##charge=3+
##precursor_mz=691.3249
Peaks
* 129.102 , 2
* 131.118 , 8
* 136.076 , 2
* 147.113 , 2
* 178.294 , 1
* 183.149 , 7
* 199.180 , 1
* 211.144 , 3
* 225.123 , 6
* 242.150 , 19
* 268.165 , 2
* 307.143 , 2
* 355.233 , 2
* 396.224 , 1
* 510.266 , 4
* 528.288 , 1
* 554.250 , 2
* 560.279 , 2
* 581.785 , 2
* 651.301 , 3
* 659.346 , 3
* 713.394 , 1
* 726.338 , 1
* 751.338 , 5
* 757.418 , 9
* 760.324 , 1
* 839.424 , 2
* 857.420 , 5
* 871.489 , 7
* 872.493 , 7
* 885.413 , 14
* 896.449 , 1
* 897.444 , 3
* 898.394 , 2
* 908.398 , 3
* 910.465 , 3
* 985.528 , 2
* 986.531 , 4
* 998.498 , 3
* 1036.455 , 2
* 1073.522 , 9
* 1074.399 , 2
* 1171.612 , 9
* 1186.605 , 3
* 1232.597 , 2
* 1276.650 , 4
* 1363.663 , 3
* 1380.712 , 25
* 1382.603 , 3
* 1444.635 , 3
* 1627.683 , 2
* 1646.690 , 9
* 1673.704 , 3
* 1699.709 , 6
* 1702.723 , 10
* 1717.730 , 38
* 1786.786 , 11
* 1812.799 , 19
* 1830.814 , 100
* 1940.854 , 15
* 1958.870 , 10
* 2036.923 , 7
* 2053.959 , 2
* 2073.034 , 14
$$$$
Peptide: LQIASDENYKDPTNLQGK with a calcium ion in place of two protons (+37.947 Da); the site is not settled
How sure: 0.90
Alternative assignments: none close
Species: Homo sapiens | Measured neutral mass: 2070.953 Da
Matched peaks: 129.102 y1-H2O, 136.076 imm Y, 147.113 y1, 225.123 b2-NH3, 242.150 b2, 355.233 b3, 581.785 b10++, 757.418 y7, 1444.635 y12, 1627.683 b14, 1646.690 y14, 1699.709 y15-H2O, 1717.730 y15, 1812.799 y16-H2O, 1830.814 y16, 1940.854 y17-H2O, 1958.870 y17

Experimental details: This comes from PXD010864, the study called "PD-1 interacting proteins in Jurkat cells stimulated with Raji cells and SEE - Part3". The sample was obtained from Homo sapiens. Sample conditions: strain: Jurkat T cells with Raji B cells; material: cell lysate; extract: Strep-Tactin affinity purification of PD-1 complexes. The peptides come from proteins digested with trypsin. Acquisition was done on Orbitrap Fusion Lumos. Where isotope peaks gave a fragment's charge, it was converted to its singly charged m/z.